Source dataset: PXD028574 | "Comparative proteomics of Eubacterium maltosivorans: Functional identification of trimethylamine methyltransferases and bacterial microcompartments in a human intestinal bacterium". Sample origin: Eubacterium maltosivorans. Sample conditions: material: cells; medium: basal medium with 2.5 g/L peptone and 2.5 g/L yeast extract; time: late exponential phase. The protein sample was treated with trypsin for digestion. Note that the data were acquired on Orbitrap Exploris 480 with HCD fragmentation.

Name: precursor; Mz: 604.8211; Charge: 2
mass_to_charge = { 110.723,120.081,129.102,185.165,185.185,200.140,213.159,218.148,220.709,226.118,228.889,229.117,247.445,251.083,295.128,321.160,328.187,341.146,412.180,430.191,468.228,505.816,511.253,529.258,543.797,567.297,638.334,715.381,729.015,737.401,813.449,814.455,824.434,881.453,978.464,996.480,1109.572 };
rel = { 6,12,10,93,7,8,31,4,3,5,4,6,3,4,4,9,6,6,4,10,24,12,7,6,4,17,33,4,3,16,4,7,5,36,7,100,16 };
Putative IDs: {"VLDGSVAVFCAK": "99%"}
Formula: C54H89N13O16S | Monoisotopic mass: 1207.6271 Da | Protein match: Elongation factor G (fusA, A0A4P9C8N5) | Organism: Eubacterium maltosivorans | Precursor neutral mass: 1207.628 Da
Peaks accounted for: {"y2+": 218.15, "y3+": 321.16, "y4+": 468.23, "y5+": 567.30, "y6+": 638.33, "y7+": 737.40, "y8+": 824.43, "y9+": 881.45, "y10+": 996.48, "y11+": 1109.57, "b2+": 213.16, "b3+": 328.19, "y1-H2O+": 129.10, "y2-H2O+": 200.14, "y10-H2O+": 978.46, "a2+": 185.17, "LD internal": 229.12, "FC internal": 251.08, "immonium F": 120.08}